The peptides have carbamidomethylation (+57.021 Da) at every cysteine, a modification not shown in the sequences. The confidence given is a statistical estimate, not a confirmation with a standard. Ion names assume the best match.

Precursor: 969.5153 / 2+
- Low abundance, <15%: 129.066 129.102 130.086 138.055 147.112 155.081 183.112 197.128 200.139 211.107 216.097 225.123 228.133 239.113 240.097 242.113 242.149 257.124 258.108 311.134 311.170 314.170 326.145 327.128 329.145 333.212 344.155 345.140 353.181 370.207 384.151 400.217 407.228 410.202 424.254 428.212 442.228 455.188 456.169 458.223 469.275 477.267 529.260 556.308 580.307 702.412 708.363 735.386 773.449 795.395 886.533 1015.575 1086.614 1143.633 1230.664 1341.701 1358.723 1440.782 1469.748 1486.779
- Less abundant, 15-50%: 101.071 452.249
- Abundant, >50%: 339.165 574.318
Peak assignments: y1+ 147.11 | y3+ 333.21 | y5+ 477.27 | y6+ 574.32 | y7+ 702.41 | y8+ 773.45 | y9+ 886.53 | y10+ 1015.58 | y11+ 1086.61 | y12+ 1143.63 | y13+ 1230.66 | y14+ 1358.72 | y15+ 1486.78 | b2+ 211.11 | b3+ 339.17 | b4+ 452.25 | b5+ 580.31 | b6+ 708.36 | b7+ 795.40 | y1-H2O+ 129.10 | y1-NH3+ 130.09 | y6-H2O+ 556.31 | y14-NH3+ 1341.70 | y15-NH3+ 1469.75 | y15-NH3++ 735.39 | a2+ 183.11 | a3+ 311.17 | a4+ 424.25 | int. GA 129.07 | int. PG 155.08 | int. AK 200.14 | int. QS 216.10 | int. VQ 228.13 | int. GAE-H2O 240.10 | int. PGS 242.11 | int. QL 242.15 | int. QQ 257.12 | int. GAE 258.11 | int. AEL 314.17 | int. QQS-H2O 326.15 | int. PGSS 329.15 | int. QQS 344.16 | int. SGAE 345.14 | int. QLQ 370.21 | int. PGSSV 428.21 | int. VQLQ 469.28 | immonium Q 101.07
Candidates, best first:
* [-17.0265]-QVQLQQSGAELAKPGSSVK | confident
Molecular formula: C83H140N24O29
Matched intensity: 87%
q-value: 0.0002

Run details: The sample analysed here came from Rattus norvegicus. The sample: method: nanoLC-MS/MS, data-dependent acquisition, label-free. Digestion enzyme: trypsin.